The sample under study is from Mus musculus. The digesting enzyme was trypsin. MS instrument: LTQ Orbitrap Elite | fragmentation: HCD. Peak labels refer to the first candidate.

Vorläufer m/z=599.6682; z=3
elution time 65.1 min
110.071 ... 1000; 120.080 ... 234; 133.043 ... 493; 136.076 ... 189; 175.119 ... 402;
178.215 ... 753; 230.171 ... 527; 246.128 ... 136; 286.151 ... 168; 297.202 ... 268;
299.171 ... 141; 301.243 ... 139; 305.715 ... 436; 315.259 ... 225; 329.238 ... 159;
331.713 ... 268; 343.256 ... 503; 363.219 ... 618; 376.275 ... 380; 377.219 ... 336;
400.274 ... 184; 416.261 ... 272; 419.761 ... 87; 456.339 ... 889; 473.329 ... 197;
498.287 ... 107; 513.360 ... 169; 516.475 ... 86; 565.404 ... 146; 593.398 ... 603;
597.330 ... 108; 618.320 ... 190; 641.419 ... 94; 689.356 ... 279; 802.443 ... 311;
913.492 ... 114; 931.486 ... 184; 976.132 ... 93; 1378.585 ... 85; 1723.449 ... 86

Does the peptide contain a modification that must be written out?
Yes. What should be reported: a TMT 6/10/11-plex tag on the N-terminus and carbamidomethylation on C4.

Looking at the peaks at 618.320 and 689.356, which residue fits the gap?
The peaks are 71.036 apart, matching alanine (A) with residue mass 71.037.

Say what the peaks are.
110.071: imm. H; 133.043: imm. C(cam); 175.119: y1; 230.171: tag ion; 286.151: y2-17; 297.202: b3^2+; 315.259: a1; 343.256: b1; 377.219: b4^2+; 416.261: y3; 456.339: b2; 498.287: b6^2+; 565.404: a3; 593.398: b3; 618.320: y5; 689.356: y6; 802.443: y7; 931.486: y8

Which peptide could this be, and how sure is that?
{"(tmt)-ILHC(cam)LELASDIQR": "99%"}

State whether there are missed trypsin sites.
Zero.

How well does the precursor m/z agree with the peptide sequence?
Error +0.6 ppm vs. calculated m/z 599.6679.